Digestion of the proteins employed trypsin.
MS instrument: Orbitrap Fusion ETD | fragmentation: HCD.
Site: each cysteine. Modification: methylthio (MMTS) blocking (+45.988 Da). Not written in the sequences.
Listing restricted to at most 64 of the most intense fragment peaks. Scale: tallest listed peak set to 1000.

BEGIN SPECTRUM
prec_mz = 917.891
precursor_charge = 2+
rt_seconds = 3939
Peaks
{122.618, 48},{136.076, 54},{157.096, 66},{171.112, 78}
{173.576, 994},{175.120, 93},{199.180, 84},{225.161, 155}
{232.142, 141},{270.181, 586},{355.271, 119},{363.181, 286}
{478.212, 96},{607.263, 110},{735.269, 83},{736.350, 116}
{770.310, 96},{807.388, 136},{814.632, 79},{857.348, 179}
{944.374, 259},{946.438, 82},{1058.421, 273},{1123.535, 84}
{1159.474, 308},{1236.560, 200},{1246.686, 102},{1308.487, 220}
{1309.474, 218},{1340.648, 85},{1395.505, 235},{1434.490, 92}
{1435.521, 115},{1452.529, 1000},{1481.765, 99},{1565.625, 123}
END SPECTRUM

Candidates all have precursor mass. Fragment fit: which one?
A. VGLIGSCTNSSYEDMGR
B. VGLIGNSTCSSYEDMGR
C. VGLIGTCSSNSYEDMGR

(A)

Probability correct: 0.99
Annotation:
175.120: y1
232.142: y2
363.181: y3
478.212: y4
770.310: y6
857.348: y7
944.374: y8
1058.421: y9
1159.474: y10
1308.487: y11
1395.505: y12
1452.529: y13
1565.625: y14
157.096: b2
270.181: b3
1434.490: y13-18
1435.521: y13-17
171.112: internal GL
136.076: Y immonium